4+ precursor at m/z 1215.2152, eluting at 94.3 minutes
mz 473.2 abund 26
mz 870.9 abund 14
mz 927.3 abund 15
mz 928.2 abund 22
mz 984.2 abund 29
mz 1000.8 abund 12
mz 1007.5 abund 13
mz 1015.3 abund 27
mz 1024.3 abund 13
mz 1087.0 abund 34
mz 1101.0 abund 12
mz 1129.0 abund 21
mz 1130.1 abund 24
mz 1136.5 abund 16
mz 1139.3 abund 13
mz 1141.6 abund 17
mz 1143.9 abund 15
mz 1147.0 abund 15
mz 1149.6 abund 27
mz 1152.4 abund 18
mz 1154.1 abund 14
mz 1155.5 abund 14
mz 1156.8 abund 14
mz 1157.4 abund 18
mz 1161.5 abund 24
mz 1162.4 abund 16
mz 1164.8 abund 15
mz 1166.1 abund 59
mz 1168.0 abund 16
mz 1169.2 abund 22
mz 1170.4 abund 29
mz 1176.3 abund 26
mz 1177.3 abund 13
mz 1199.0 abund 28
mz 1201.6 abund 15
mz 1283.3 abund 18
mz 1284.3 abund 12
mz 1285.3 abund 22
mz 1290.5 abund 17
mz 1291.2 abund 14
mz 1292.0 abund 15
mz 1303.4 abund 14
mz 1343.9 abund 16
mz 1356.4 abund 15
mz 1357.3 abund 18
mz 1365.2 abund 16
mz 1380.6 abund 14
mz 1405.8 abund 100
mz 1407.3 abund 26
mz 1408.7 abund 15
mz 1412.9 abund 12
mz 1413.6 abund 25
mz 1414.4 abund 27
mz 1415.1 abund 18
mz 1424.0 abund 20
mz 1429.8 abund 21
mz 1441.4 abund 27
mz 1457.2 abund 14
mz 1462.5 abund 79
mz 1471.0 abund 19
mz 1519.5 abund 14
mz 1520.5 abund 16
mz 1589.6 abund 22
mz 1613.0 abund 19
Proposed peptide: none found
Measured neutral mass: 4856.832 Da

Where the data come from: Biological source: Homo sapiens. The sample: strain: HEK293T; material: cells; extract: phosphopeptide enrichment (Fe-NTA); fraction: 3. The proteins underwent trypsin digestion. Instrument: Orbitrap Fusion Lumos; fragmentation: CID. Low-resolution MS/MS; allow 0.5 m/z on fragment masses.